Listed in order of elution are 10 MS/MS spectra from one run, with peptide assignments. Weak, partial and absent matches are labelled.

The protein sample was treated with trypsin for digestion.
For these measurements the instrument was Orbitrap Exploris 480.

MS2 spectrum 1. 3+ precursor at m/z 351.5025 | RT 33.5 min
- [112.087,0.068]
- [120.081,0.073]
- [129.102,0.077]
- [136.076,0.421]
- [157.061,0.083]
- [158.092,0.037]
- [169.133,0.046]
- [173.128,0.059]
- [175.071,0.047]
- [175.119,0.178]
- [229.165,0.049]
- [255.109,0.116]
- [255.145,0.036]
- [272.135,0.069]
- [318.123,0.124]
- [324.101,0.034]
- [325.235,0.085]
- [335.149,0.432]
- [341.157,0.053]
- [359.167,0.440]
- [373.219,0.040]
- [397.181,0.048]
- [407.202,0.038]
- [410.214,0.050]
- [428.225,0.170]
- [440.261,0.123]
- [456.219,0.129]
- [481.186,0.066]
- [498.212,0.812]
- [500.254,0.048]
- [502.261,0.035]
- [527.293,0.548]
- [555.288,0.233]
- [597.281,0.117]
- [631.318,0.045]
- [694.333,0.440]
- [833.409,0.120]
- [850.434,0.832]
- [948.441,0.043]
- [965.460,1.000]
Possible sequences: {"SDRPVYC[Carbamidomethyl]R": "99%"}
Labelled peaks:
- [112.087,0.068] immonium R-NH3
- [120.081,0.073] unassigned
- [129.102,0.077] unassigned
- [136.076,0.421] immonium Y
- [157.061,0.083] unassigned
- [158.092,0.037] y1-NH3
- [169.133,0.046] unassigned
- [173.128,0.059] unassigned
- [175.071,0.047] a2
- [175.119,0.178] y1
- [229.165,0.049] unassigned
- [255.109,0.116] unassigned
- [255.145,0.036] unassigned
- [272.135,0.069] int(DR)
- [318.123,0.124] y2-NH3
- [324.101,0.034] int(YC[Carbamidomethyl])
- [325.235,0.085] unassigned
- [335.149,0.432] y2
- [341.157,0.053] b3-H2O
- [359.167,0.440] b3
- [373.219,0.040] unassigned
- [397.181,0.048] unassigned
- [407.202,0.038] unassigned
- [410.214,0.050] unassigned
- [428.225,0.170] a4
- [440.261,0.123] unassigned
- [456.219,0.129] b4
- [481.186,0.066] y3-NH3
- [498.212,0.812] y3
- [500.254,0.048] unassigned
- [502.261,0.035] unassigned
- [527.293,0.548] a5
- [555.288,0.233] b5
- [597.281,0.117] y4
- [631.318,0.045] unassigned
- [694.333,0.440] y5
- [833.409,0.120] y6-NH3
- [850.434,0.832] y6
- [948.441,0.043] y7-NH3
- [965.460,1.000] y7

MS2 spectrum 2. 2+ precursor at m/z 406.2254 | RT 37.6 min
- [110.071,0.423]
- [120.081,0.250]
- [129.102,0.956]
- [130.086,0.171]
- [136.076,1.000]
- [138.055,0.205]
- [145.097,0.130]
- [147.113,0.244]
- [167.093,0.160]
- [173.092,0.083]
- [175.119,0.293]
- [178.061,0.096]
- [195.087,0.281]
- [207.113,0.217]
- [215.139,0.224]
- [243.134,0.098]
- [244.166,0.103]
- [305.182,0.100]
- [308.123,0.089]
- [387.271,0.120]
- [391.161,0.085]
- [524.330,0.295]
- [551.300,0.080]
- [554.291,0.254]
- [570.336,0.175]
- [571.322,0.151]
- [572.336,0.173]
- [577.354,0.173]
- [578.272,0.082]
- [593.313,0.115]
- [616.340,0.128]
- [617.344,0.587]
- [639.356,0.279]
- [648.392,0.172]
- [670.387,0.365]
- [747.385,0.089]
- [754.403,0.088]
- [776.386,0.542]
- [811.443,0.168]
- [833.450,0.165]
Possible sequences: {"TADHLVR": "65%"}
Labelled peaks:
- [110.071,0.423] immonium H
- [120.081,0.250] unassigned
- [129.102,0.956] unassigned
- [130.086,0.171] unassigned
- [136.076,1.000] unassigned
- [138.055,0.205] unassigned
- [145.097,0.130] a2
- [147.113,0.244] unassigned
- [167.093,0.160] unassigned
- [173.092,0.083] b2
- [175.119,0.293] y1
- [178.061,0.096] unassigned
- [195.087,0.281] unassigned
- [207.113,0.217] unassigned
- [215.139,0.224] unassigned
- [243.134,0.098] unassigned
- [244.166,0.103] unassigned
- [305.182,0.100] unassigned
- [308.123,0.089] unassigned
- [387.271,0.120] y3
- [391.161,0.085] unassigned
- [524.330,0.295] y4
- [551.300,0.080] unassigned
- [554.291,0.254] unassigned
- [570.336,0.175] unassigned
- [571.322,0.151] unassigned
- [572.336,0.173] unassigned
- [577.354,0.173] unassigned
- [578.272,0.082] unassigned
- [593.313,0.115] unassigned
- [616.340,0.128] unassigned
- [617.344,0.587] unassigned
- [639.356,0.279] y5
- [648.392,0.172] unassigned
- [670.387,0.365] unassigned
- [747.385,0.089] unassigned
- [754.403,0.088] unassigned
- [776.386,0.542] unassigned
- [811.443,0.168] p
- [833.450,0.165] unassigned

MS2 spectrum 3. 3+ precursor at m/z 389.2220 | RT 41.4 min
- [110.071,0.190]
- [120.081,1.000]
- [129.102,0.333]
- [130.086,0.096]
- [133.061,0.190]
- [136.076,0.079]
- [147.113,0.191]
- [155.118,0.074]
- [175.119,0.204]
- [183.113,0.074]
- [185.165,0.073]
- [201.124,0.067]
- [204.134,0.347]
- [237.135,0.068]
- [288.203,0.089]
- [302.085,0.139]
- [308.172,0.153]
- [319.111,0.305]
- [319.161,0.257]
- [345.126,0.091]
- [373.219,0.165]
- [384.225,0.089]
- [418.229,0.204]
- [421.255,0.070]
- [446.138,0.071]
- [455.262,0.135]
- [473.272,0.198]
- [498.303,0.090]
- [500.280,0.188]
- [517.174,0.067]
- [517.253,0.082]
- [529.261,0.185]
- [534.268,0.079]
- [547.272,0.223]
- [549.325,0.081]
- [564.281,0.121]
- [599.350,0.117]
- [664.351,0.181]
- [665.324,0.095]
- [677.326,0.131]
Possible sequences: {"VHAIVNGTPTR isolated at M+1": "70%"}
Labelled peaks:
- [110.071,0.190] immonium H
- [120.081,1.000] unassigned
- [129.102,0.333] unassigned
- [130.086,0.096] unassigned
- [133.061,0.190] unassigned
- [136.076,0.079] unassigned
- [147.113,0.191] unassigned
- [155.118,0.074] unassigned
- [175.119,0.204] y1
- [183.113,0.074] unassigned
- [185.165,0.073] unassigned
- [201.124,0.067] unassigned
- [204.134,0.347] unassigned
- [237.135,0.068] b2
- [288.203,0.089] unassigned
- [302.085,0.139] unassigned
- [308.172,0.153] b3
- [319.111,0.305] unassigned
- [319.161,0.257] unassigned
- [345.126,0.091] unassigned
- [373.219,0.165] y3
- [384.225,0.089] unassigned
- [418.229,0.204] unassigned
- [421.255,0.070] b4
- [446.138,0.071] unassigned
- [455.262,0.135] unassigned
- [473.272,0.198] unassigned
- [498.303,0.090] unassigned
- [500.280,0.188] unassigned
- [517.174,0.067] unassigned
- [517.253,0.082] unassigned
- [529.261,0.185] unassigned
- [534.268,0.079] unassigned
- [547.272,0.223] unassigned
- [549.325,0.081] unassigned
- [564.281,0.121] unassigned
- [599.350,0.117] unassigned
- [664.351,0.181] unassigned
- [665.324,0.095] unassigned
- [677.326,0.131] unassigned

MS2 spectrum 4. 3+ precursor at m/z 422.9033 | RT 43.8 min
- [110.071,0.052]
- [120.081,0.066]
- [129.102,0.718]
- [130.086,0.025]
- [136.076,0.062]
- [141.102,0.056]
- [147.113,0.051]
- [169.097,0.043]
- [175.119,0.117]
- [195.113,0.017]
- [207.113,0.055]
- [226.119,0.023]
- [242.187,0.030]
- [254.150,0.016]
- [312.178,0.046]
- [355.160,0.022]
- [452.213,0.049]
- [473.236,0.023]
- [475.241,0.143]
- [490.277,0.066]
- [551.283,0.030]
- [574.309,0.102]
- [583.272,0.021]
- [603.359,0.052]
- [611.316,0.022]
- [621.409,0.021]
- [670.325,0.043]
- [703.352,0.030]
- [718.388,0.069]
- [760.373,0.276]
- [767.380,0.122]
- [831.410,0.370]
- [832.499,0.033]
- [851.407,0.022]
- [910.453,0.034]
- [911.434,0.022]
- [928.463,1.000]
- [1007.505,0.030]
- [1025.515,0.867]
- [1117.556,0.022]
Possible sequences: {"IKPPAGEVYHR": "99%"}
Labelled peaks:
- [110.071,0.052] immonium H
- [120.081,0.066] unassigned
- [129.102,0.718] unassigned
- [130.086,0.025] unassigned
- [136.076,0.062] immonium Y
- [141.102,0.056] int(PA-CO)
- [147.113,0.051] unassigned
- [169.097,0.043] int(PA)
- [175.119,0.117] y1
- [195.113,0.017] int(PP)
- [207.113,0.055] unassigned
- [226.119,0.023] int(PAG)
- [242.187,0.030] b2
- [254.150,0.016] unassigned
- [312.178,0.046] y2
- [355.160,0.022] int(PAGE)
- [452.213,0.049] int(PPAGE)
- [473.236,0.023] unassigned
- [475.241,0.143] y3
- [490.277,0.066] unassigned
- [551.283,0.030] int(PPAGEV)
- [574.309,0.102] y4
- [583.272,0.021] unassigned
- [603.359,0.052] unassigned
- [611.316,0.022] unassigned
- [621.409,0.021] unassigned
- [670.325,0.043] unassigned
- [703.352,0.030] y5
- [718.388,0.069] unassigned
- [760.373,0.276] y6
- [767.380,0.122] unassigned
- [831.410,0.370] y7
- [832.499,0.033] unassigned
- [851.407,0.022] unassigned
- [910.453,0.034] y8-H2O
- [911.434,0.022] y8-NH3
- [928.463,1.000] y8
- [1007.505,0.030] y9-H2O
- [1025.515,0.867] y9
- [1117.556,0.022] unassigned

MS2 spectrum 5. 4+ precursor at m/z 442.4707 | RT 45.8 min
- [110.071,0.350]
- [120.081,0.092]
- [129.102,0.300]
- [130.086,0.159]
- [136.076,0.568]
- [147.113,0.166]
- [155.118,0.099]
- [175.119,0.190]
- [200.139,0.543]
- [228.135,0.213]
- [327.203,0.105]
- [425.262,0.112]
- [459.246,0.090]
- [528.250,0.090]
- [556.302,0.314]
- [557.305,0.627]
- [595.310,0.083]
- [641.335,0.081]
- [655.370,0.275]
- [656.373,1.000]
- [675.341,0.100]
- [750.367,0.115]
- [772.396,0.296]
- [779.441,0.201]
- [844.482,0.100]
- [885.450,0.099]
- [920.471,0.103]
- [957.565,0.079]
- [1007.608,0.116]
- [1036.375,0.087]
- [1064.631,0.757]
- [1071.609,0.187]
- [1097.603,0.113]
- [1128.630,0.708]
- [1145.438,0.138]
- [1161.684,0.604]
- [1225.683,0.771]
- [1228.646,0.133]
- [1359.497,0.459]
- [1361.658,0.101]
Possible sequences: {"YNKPSQEGLYQHFR": "75%"}
Labelled peaks:
- [110.071,0.350] immonium H
- [120.081,0.092] immonium F
- [129.102,0.300] unassigned
- [130.086,0.159] unassigned
- [136.076,0.568] immonium Y
- [147.113,0.166] unassigned
- [155.118,0.099] unassigned
- [175.119,0.190] y1
- [200.139,0.543] unassigned
- [228.135,0.213] unassigned
- [327.203,0.105] unassigned
- [425.262,0.112] unassigned
- [459.246,0.090] y3
- [528.250,0.090] unassigned
- [556.302,0.314] unassigned
- [557.305,0.627] unassigned
- [595.310,0.083] unassigned
- [641.335,0.081] unassigned
- [655.370,0.275] unassigned
- [656.373,1.000] unassigned
- [675.341,0.100] unassigned
- [750.367,0.115] y5
- [772.396,0.296] unassigned
- [779.441,0.201] unassigned
- [844.482,0.100] unassigned
- [885.450,0.099] unassigned
- [920.471,0.103] y7
- [957.565,0.079] unassigned
- [1007.608,0.116] unassigned
- [1036.375,0.087] unassigned
- [1064.631,0.757] unassigned
- [1071.609,0.187] unassigned
- [1097.603,0.113] unassigned
- [1128.630,0.708] unassigned
- [1145.438,0.138] unassigned
- [1161.684,0.604] unassigned
- [1225.683,0.771] unassigned
- [1228.646,0.133] unassigned
- [1359.497,0.459] unassigned
- [1361.658,0.101] y11

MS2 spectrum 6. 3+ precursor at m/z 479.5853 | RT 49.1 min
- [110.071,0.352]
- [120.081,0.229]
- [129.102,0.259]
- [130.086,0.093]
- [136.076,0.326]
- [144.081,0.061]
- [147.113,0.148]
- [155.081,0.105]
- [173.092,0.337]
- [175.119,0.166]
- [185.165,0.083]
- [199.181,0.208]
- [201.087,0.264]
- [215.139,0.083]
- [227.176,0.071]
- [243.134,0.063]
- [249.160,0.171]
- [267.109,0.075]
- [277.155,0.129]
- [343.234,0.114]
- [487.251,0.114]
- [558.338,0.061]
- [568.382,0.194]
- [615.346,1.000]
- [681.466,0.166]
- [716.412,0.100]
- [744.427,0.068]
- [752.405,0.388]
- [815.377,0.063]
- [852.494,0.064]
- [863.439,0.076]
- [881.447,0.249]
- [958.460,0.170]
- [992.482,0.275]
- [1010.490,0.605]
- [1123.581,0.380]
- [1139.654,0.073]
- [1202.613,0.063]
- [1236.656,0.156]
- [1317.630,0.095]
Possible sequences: {"AELIEEHPETLR": "99%"}
Labelled peaks:
- [110.071,0.352] immonium H
- [120.081,0.229] unassigned
- [129.102,0.259] unassigned
- [130.086,0.093] unassigned
- [136.076,0.326] unassigned
- [144.081,0.061] unassigned
- [147.113,0.148] unassigned
- [155.081,0.105] unassigned
- [173.092,0.337] a2
- [175.119,0.166] y1
- [185.165,0.083] unassigned
- [199.181,0.208] int(LI-CO)
- [201.087,0.264] b2
- [215.139,0.083] int(TL)
- [227.176,0.071] int(LI)
- [243.134,0.063] int(EL)
- [249.160,0.171] unassigned
- [267.109,0.075] int(EH)
- [277.155,0.129] unassigned
- [343.234,0.114] unassigned
- [487.251,0.114] unassigned
- [558.338,0.061] unassigned
- [568.382,0.194] unassigned
- [615.346,1.000] y5
- [681.466,0.166] unassigned
- [716.412,0.100] unassigned
- [744.427,0.068] unassigned
- [752.405,0.388] y6
- [815.377,0.063] unassigned
- [852.494,0.064] unassigned
- [863.439,0.076] y7-H2O
- [881.447,0.249] y7
- [958.460,0.170] unassigned
- [992.482,0.275] y8-H2O
- [1010.490,0.605] y8
- [1123.581,0.380] y9
- [1139.654,0.073] unassigned
- [1202.613,0.063] unassigned
- [1236.656,0.156] y10
- [1317.630,0.095] unassigned

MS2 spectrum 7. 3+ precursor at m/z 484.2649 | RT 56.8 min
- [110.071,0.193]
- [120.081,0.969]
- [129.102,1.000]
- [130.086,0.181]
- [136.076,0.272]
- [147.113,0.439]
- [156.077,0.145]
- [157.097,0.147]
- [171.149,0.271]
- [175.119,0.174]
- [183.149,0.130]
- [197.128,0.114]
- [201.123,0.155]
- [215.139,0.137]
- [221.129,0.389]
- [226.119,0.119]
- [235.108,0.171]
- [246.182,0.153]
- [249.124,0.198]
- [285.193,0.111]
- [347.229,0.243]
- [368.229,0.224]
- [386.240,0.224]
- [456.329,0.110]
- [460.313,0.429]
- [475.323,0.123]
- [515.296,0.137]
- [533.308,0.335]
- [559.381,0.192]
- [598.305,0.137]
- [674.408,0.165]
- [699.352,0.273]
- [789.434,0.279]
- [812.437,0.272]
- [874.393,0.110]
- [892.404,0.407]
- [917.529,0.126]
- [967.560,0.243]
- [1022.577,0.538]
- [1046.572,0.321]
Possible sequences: {"GVTFEDDVLTVKK": "90%"}
Labelled peaks:
- [110.071,0.193] unassigned
- [120.081,0.969] immonium F
- [129.102,1.000] a2
- [130.086,0.181] y1-NH3
- [136.076,0.272] unassigned
- [147.113,0.439] y1
- [156.077,0.145] unassigned
- [157.097,0.147] b2
- [171.149,0.271] unassigned
- [175.119,0.174] unassigned
- [183.149,0.130] unassigned
- [197.128,0.114] unassigned
- [201.123,0.155] unassigned
- [215.139,0.137] unassigned
- [221.129,0.389] unassigned
- [226.119,0.119] unassigned
- [235.108,0.171] unassigned
- [246.182,0.153] unassigned
- [249.124,0.198] unassigned
- [285.193,0.111] unassigned
- [347.229,0.243] unassigned
- [368.229,0.224] unassigned
- [386.240,0.224] unassigned
- [456.329,0.110] unassigned
- [460.313,0.429] unassigned
- [475.323,0.123] y4
- [515.296,0.137] unassigned
- [533.308,0.335] unassigned
- [559.381,0.192] unassigned
- [598.305,0.137] unassigned
- [674.408,0.165] unassigned
- [699.352,0.273] unassigned
- [789.434,0.279] unassigned
- [812.437,0.272] unassigned
- [874.393,0.110] unassigned
- [892.404,0.407] unassigned
- [917.529,0.126] y8
- [967.560,0.243] unassigned
- [1022.577,0.538] unassigned
- [1046.572,0.321] y9

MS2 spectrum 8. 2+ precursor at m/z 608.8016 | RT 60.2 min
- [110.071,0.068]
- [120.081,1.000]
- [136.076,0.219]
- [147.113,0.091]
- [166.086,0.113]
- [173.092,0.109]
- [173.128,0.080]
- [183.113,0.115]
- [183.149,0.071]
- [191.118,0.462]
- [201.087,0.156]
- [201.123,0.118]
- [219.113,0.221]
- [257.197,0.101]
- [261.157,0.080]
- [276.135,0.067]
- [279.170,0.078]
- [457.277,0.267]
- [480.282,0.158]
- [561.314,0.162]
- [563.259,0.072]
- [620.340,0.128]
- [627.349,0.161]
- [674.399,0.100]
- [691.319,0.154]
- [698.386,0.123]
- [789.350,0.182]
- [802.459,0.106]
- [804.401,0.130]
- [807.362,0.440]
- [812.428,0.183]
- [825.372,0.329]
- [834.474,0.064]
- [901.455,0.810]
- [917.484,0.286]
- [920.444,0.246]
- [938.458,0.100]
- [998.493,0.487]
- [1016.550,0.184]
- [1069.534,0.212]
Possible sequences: {"FAGENAFGYLK": "99%"}
Labelled peaks:
- [110.071,0.068] unassigned
- [120.081,1.000] immonium F
- [136.076,0.219] immonium Y
- [147.113,0.091] y1
- [166.086,0.113] unassigned
- [173.092,0.109] unassigned
- [173.128,0.080] unassigned
- [183.113,0.115] unassigned
- [183.149,0.071] unassigned
- [191.118,0.462] a2
- [201.087,0.156] unassigned
- [201.123,0.118] unassigned
- [219.113,0.221] b2
- [257.197,0.101] unassigned
- [261.157,0.080] unassigned
- [276.135,0.067] b3
- [279.170,0.078] unassigned
- [457.277,0.267] unassigned
- [480.282,0.158] y4
- [561.314,0.162] unassigned
- [563.259,0.072] unassigned
- [620.340,0.128] unassigned
- [627.349,0.161] y5
- [674.399,0.100] unassigned
- [691.319,0.154] unassigned
- [698.386,0.123] y6
- [789.350,0.182] unassigned
- [802.459,0.106] unassigned
- [804.401,0.130] unassigned
- [807.362,0.440] unassigned
- [812.428,0.183] y7
- [825.372,0.329] unassigned
- [834.474,0.064] unassigned
- [901.455,0.810] unassigned
- [917.484,0.286] unassigned
- [920.444,0.246] unassigned
- [938.458,0.100] unassigned
- [998.493,0.487] y9
- [1016.550,0.184] unassigned
- [1069.534,0.212] y10

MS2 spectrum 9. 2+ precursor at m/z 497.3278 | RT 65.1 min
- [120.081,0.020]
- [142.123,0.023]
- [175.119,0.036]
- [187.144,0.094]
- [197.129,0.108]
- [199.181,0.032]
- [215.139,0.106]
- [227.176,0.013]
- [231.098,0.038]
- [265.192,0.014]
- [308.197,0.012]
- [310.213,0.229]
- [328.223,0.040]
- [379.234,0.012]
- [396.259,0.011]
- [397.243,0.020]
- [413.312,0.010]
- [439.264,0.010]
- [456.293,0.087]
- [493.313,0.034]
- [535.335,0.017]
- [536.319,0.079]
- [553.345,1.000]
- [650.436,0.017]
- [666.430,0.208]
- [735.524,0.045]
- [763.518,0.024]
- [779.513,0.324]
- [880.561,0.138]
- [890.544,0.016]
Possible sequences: {"ITLLPPIAR": "99%"}
Labelled peaks:
- [120.081,0.020] unassigned
- [142.123,0.023] unassigned
- [175.119,0.036] y1
- [187.144,0.094] a2
- [197.129,0.108] b2-H2O
- [199.181,0.032] int(LL-CO)
- [215.139,0.106] b2
- [227.176,0.013] int(LL)
- [231.098,0.038] unassigned
- [265.192,0.014] unassigned
- [308.197,0.012] int(LPP)
- [310.213,0.229] b3-H2O
- [328.223,0.040] b3
- [379.234,0.012] int(PPIA)
- [396.259,0.011] unassigned
- [397.243,0.020] unassigned
- [413.312,0.010] unassigned
- [439.264,0.010] y4-NH3
- [456.293,0.087] y4
- [493.313,0.034] unassigned
- [535.335,0.017] unassigned
- [536.319,0.079] y5-NH3
- [553.345,1.000] y5
- [650.436,0.017] unassigned
- [666.430,0.208] y6
- [735.524,0.045] unassigned
- [763.518,0.024] unassigned
- [779.513,0.324] y7
- [880.561,0.138] y8
- [890.544,0.016] unassigned

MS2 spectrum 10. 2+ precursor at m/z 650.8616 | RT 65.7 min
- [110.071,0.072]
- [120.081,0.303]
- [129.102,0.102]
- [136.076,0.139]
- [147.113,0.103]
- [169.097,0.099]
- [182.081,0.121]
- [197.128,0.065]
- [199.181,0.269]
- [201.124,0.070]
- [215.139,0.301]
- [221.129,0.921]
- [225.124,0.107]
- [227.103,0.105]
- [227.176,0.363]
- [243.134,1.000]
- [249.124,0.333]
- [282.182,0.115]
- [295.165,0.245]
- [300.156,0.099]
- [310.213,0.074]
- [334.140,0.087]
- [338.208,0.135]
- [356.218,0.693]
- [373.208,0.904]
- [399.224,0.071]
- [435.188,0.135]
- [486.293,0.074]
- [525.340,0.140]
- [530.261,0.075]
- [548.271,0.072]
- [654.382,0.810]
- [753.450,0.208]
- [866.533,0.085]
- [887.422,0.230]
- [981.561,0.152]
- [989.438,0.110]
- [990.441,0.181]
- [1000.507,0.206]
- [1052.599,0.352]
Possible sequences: {"TFADLVPAIPEK": "99%"}
Labelled peaks:
- [110.071,0.072] unassigned
- [120.081,0.303] immonium F
- [129.102,0.102] y1-H2O
- [136.076,0.139] unassigned
- [147.113,0.103] y1
- [169.097,0.099] int(PA)
- [182.081,0.121] unassigned
- [197.128,0.065] int(VP)
- [199.181,0.269] unassigned
- [201.124,0.070] unassigned
- [215.139,0.301] unassigned
- [221.129,0.921] a2
- [225.124,0.107] unassigned
- [227.103,0.105] int(PE)
- [227.176,0.363] unassigned
- [243.134,1.000] unassigned
- [249.124,0.333] b2
- [282.182,0.115] int(PAI)
- [295.165,0.245] unassigned
- [300.156,0.099] int(ADL)
- [310.213,0.074] int(LVP)
- [334.140,0.087] int(FAD)
- [338.208,0.135] unassigned
- [356.218,0.693] unassigned
- [373.208,0.904] y3
- [399.224,0.071] int(ADLV)
- [435.188,0.135] b4
- [486.293,0.074] y4
- [525.340,0.140] unassigned
- [530.261,0.075] b5-H2O
- [548.271,0.072] b5
- [654.382,0.810] y6
- [753.450,0.208] y7
- [866.533,0.085] y8
- [887.422,0.230] unassigned
- [981.561,0.152] y9
- [989.438,0.110] unassigned
- [990.441,0.181] unassigned
- [1000.507,0.206] unassigned
- [1052.599,0.352] y10